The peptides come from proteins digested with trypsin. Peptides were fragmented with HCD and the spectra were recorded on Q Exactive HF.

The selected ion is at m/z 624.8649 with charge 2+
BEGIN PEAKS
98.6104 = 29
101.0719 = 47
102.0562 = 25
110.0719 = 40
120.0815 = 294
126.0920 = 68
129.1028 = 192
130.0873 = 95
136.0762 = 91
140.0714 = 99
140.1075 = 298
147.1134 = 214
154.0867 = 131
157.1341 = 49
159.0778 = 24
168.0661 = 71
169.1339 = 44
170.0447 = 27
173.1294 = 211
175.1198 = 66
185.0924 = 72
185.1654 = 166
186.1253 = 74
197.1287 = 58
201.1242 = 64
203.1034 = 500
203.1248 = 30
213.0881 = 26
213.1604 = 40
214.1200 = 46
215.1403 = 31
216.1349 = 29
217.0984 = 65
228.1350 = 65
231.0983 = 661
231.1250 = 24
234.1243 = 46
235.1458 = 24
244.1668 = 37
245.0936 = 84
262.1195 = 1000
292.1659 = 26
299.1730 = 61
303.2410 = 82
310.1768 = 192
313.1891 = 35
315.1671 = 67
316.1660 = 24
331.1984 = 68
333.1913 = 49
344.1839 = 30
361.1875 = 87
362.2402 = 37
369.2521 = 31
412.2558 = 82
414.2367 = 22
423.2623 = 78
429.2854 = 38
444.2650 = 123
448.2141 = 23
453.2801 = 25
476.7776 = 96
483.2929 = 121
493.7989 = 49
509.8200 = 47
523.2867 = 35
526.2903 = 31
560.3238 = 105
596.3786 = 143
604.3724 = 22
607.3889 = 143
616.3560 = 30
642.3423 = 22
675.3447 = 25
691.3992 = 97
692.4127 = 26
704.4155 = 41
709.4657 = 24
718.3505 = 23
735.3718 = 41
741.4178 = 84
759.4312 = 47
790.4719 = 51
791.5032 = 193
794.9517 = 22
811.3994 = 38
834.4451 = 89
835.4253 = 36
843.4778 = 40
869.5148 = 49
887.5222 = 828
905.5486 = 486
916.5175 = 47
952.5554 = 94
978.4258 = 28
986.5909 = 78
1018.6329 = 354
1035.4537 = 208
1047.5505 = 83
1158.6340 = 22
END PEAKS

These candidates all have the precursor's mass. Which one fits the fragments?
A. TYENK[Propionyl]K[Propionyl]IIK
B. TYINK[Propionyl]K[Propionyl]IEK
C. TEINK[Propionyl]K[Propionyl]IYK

(C)
Matched b and y fragment ions: 1 for A, 1 for B and 12 for C.

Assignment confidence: 90%
Annotation: imm. E = 102.0562, y1-H2O = 129.1028, y1-NH3 = 130.0873, imm. Y = 136.0762, y1 = 147.1134, a2 = 203.1034, b2-H2O = 213.0881, b2 = 231.0983, y2-H2O = 292.1659, y2 = 310.1768, b3 = 344.1839, internal-INK[Propionyl] = 412.2558, y3 = 423.2623, y6 2+ = 453.2801, internal-NK[Propionyl]K[Propionyl] = 483.2929, y7 2+ = 509.8200, internal-INK[Propionyl]K[Propionyl] = 596.3786, y4 = 607.3889, precursor-NH3 2+ = 616.3560, b5 = 642.3423, y5 = 791.5032, y6 = 905.5486, y7 = 1018.6329